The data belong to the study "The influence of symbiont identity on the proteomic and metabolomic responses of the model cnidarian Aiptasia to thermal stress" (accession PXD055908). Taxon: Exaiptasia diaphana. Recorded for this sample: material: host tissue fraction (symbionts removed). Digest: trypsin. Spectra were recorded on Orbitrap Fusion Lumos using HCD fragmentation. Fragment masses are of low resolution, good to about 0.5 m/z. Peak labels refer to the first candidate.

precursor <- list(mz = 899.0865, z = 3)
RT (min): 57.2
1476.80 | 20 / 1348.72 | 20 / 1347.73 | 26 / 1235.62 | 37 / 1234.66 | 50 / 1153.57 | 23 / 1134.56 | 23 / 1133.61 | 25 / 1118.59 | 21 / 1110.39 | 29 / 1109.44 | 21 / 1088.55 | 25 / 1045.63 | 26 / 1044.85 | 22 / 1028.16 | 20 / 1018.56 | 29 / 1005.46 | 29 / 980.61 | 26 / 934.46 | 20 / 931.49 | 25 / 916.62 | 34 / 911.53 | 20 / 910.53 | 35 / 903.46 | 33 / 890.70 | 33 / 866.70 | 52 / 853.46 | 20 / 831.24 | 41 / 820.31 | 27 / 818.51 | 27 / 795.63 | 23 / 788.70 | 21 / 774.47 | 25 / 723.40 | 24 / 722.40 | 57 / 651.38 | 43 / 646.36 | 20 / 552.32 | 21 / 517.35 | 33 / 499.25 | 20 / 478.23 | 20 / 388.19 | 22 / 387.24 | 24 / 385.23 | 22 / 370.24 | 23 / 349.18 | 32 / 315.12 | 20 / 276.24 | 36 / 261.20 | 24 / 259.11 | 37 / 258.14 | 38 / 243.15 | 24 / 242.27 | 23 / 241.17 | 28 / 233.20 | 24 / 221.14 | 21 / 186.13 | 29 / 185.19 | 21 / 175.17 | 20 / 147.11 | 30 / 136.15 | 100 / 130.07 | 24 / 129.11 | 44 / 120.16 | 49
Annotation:
147.11 → y1 +K
276.24 → y2 +E
517.35 → y4 +IQ
646.36 → y5 +E
774.47 → y6 +K
903.46 → y7 +E
1018.56 → y8 +D
1133.61 → y9 +D
1234.66 → y10 +T
1347.73 → y11 +L
1476.80 → y12 +E
795.63 → y13++ +L
831.24 → y14++ +A
866.70 → y15++ +A
980.61 → y17++ +EV
1109.44 → y19++ +EE
221.14 → b2 +YG
349.18 → b3 +Q
175.17 → b3++
478.23 → b4 +E
129.11 → y1-H2O
258.14 → y2-H2O
387.24 → y3-NH3
499.25 → y4-H2O
1088.55 → b10-H2O
722.40 → b13-H2O++
136.15 → imm Y
1235.62 → y10 M+1
Plausible peptides:
- YGQEEEEVAALELTDDEKEIQEK	confident, 99%
Formula: C114H179N27O48
Calculated monoisotopic mass: 2694.2396 Da
Error: -0.7 ppm
Share of listed intensity explained: 50%
Cleavages seen: 18 of 22
Precursor neutral mass: 2694.238 Da